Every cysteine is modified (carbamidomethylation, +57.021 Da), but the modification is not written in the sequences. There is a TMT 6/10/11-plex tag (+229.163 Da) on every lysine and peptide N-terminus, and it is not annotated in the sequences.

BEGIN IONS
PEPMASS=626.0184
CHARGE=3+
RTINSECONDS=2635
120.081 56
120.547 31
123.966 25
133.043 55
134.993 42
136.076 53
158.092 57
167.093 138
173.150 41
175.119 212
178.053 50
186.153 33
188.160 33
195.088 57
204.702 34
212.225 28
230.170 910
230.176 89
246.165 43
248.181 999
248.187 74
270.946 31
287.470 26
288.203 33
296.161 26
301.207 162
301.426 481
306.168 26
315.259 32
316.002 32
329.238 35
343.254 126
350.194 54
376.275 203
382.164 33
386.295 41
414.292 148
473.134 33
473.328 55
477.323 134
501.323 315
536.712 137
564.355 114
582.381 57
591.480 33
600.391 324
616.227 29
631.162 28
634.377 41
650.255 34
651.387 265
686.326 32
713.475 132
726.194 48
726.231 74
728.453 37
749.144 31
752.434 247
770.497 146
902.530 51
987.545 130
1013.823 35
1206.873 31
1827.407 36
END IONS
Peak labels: {"376.28": "y(1)", "477.32": "y(2)", "564.36": "y(3)", "651.39": "y(4)", "752.43": "y(5)", "301.21": "b(1)", "414.29": "b(2)", "501.32": "b(3)", "600.39": "b(4)", "713.48": "b(5)", "770.50": "b(6)", "987.55": "b(8)", "582.38": "b(4)-18", "386.30": "a(2)", "473.33": "a(3)", "133.04": "imm(C(cam))", "230.17": "whole tag"}
Best hit: ALSVLGCGHTSSTK
How sure: 99%
Explained intensity: 48%; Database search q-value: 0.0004; From protein: E3 ubiquitin-protein ligase UBR4 (Ubr4, A2AN08); Location: 3855-3868; Species: Mus musculus; Neutral mass: 1875.033 Da; Order not fixed by the main ion series: C7-G8

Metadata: Sample organism: Mus musculus. Experimental condition: run type: fraction series; material: hippocampus; time: 12 months of age; extract: RIPA-insoluble fraction (8 M urea, 2% SDS); tmt mix: wild type and N40K transgenic; fraction: 28. Enzyme: trypsin. The spectra come from Q Exactive HF, and fragmentation was by HCD.